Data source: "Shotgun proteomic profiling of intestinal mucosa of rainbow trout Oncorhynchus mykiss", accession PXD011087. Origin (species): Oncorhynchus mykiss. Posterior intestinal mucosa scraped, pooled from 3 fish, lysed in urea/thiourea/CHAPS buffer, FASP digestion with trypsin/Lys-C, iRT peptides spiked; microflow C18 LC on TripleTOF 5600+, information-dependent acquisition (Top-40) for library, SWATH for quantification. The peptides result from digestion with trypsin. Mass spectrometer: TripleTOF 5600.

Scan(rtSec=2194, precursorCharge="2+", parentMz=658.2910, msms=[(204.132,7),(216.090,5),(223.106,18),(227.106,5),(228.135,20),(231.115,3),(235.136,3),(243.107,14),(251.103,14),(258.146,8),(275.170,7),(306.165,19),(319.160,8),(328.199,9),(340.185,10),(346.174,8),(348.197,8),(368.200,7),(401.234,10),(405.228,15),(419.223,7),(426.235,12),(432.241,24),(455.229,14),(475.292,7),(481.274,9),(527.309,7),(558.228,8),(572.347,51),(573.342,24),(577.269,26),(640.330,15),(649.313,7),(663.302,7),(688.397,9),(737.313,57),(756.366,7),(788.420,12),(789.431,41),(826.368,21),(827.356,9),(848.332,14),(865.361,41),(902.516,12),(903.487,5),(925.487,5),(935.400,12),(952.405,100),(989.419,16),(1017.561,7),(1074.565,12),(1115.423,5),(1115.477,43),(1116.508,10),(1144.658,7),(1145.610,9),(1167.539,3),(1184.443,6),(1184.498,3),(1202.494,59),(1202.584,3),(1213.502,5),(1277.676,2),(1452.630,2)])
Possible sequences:
1. ISYSQC(+57.02)GDVMR, probability 99%
Modifications: carbamidomethylation on C6
Matched intensity: 45%
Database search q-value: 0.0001
Stretches of unproven order: G7-D8, M10-R11
Assignments:
223.106  internal SY-CO
231.115  internal VM
251.103  internal SY
306.165  y2
346.174  b3-H2O
405.228  y3
558.228  y9^2+
577.269  y5
737.313  y6
848.332  y7-NH3
865.361  y7
952.405  y8
1115.477  y9
1184.498  y10-H2O
1202.494  y10